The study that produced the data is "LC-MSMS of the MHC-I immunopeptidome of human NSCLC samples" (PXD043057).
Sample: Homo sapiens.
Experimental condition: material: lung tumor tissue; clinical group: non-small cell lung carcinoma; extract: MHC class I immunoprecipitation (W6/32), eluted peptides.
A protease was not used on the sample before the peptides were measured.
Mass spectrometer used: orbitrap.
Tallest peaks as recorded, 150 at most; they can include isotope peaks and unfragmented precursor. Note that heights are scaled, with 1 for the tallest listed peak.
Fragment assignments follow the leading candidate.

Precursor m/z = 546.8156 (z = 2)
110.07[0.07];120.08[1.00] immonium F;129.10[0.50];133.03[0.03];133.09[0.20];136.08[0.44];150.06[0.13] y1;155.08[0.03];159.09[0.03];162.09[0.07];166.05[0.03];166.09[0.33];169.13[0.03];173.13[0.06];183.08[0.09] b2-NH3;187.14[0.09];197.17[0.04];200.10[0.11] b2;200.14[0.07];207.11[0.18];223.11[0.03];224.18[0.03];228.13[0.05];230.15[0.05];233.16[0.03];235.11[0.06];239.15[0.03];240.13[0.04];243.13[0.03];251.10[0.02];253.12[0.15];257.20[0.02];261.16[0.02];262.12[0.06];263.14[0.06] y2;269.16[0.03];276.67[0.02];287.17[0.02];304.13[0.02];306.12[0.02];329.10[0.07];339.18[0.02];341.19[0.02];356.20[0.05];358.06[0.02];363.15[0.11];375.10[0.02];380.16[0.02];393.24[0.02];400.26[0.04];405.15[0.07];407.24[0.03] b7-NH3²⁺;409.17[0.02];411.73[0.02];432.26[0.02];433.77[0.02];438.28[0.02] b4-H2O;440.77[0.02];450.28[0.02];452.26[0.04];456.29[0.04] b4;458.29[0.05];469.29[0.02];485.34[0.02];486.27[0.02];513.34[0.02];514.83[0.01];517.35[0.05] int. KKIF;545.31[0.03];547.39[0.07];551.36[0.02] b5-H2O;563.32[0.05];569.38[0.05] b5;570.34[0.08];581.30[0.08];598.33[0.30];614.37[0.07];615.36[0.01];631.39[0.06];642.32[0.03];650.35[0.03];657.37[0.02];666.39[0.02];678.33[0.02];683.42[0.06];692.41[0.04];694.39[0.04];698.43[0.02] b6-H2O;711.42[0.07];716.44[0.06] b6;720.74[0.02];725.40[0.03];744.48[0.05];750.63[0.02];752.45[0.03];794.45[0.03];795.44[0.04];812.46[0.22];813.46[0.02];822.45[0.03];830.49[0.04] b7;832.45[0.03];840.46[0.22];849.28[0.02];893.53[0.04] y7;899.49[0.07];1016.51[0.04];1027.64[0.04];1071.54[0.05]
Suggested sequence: AQKKIFNLM, very strong, 99%
PTMs: none
Formula: C50H85N13O12S
Monoisotopic mass: 1091.6161 Da
Precursor error: +0.5 ppm
Taxon: Homo sapiens
Observed mass: 1091.617 Da
Order taken from the database: A1-Q2